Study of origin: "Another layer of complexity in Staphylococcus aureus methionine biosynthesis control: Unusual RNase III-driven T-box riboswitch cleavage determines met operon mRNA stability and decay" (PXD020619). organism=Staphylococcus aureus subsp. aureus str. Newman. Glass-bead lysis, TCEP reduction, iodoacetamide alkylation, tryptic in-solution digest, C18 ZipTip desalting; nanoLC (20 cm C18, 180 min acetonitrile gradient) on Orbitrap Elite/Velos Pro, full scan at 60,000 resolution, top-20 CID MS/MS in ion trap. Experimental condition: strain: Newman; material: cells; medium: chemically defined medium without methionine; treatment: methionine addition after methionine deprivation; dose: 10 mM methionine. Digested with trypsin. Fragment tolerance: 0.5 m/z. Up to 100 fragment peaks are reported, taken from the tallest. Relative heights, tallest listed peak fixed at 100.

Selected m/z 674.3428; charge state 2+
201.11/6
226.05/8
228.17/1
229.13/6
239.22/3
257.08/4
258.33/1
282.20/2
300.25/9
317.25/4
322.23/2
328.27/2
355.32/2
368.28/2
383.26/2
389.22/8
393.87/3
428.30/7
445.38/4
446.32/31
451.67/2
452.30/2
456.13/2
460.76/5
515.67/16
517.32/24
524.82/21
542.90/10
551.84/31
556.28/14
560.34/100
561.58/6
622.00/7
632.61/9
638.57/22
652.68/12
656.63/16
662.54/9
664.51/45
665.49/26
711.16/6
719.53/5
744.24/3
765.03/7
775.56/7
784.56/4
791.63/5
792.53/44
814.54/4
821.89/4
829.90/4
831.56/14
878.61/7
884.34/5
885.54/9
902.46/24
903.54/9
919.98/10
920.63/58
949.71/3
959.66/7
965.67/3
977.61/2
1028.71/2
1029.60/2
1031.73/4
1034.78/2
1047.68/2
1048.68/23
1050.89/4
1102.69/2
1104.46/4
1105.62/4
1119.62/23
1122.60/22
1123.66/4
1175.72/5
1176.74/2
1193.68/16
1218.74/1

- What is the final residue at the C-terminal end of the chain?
  Lysine, written K.

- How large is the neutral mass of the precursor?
  1346.671 Da, which is the difference m/z − 1.00728 multiplied by 2.

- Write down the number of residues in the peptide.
  12 residues.

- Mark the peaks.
  y3 +YAK(+8.01) = 389.22, y4 +G = 446.32, y5 +A = 517.32, y6 +F = 664.51, y7 +Q = 792.53, y8 +Q = 920.63, y8(2+) = 460.76, y9 +Q = 1048.68, y9(2+) = 524.82, y10 +A = 1119.62, y10(2+) = 560.34, b2 +DL = 229.13, b3 +A = 300.25, b5 +QQ = 556.28, b7 +QF = 831.56, b8 +A = 902.46, b9 +G = 959.66, b10 +Y = 1122.60, b11 +A = 1193.68, y10-NH3 = 1102.69, b3-H2O = 282.20, b7-NH3 = 814.54, b8-NH3 = 885.54, b11-H2O = 1175.72, a2 = 201.11, b10 iso1 = 1123.66

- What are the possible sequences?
  DLAQQQFAGYAK(+8.01) - secure, 99%

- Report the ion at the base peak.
  The peak at m/z 560.34 belongs to y10(2+), i.e. the last 10 residues (AQQQFAGYAK), charge 2+.

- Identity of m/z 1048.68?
  It is y9 at m/z 1048.68: the last 9 residues (QQQFAGYAK), charge 1+.